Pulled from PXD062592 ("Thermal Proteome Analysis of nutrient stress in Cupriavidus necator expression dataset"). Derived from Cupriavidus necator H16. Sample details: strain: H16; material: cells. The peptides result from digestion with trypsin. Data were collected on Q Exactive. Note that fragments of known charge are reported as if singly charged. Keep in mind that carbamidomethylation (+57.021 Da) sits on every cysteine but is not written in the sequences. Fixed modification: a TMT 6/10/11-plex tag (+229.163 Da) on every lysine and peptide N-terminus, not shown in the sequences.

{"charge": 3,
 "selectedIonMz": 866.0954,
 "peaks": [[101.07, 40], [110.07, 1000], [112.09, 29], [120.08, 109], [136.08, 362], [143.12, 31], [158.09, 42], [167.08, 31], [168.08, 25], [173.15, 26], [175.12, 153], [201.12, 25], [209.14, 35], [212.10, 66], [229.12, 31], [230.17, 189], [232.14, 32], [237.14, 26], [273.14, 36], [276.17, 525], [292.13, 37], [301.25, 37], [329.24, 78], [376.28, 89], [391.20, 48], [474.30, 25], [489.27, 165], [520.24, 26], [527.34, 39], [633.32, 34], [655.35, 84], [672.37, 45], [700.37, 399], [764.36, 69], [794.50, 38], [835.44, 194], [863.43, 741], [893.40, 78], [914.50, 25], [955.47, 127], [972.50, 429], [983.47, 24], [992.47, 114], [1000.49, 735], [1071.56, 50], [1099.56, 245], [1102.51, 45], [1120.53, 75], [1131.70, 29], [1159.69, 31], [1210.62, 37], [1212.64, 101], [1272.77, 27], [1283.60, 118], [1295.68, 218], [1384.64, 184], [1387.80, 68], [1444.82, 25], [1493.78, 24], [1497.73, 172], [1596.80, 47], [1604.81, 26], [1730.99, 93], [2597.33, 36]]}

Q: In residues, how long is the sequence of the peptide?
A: 19 residues in total.

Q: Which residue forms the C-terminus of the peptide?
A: Arginine (R).

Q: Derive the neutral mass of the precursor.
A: In daltons, 2595.264, from (m/z − 1.00728) × 3.

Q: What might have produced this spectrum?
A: VCPNYHVLTYQVEMLEDTR, 0.99

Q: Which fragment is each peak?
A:
ion	m/z
imm H	110.07
b5	863.43
b6	1000.49
y2	276.17
a6	972.50
b4	700.37
imm Y	136.08
b7	1099.56
b9-H2O	1295.68
a5	835.44
whole tag	230.17
y11	1384.64
y12	1497.73
b2	489.27
y1	175.12
y10	1283.60
y8	992.47
b8	1212.64
b1	329.24
y7	893.40
y9	1120.53
y6	764.36
int. PN	212.10
a7	1071.56
y3	391.20
y13	1596.80
a4	672.37
y1-NH3	158.09
imm Q	101.07
int. YQ	292.13
a1	301.25
int. HV-CO	209.14
y5	633.32
int. VE	229.12
imm R-NH3	112.09
y4	520.24
int. HV	237.14
b11	1604.81
int. VE-CO	201.12
b6-NH3	983.47

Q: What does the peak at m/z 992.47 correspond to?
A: The m/z 992.47 peak is y8, meaning the last 8 residues (VEMLEDTR), charge 1+.

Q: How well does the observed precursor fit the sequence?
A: m/z calculated: 866.0961. Resulting error: -0.8 ppm.

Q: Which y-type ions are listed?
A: y1, y2, y3, y4, y5, y6, y7, y8, y9, y10, y11, y12 and y13.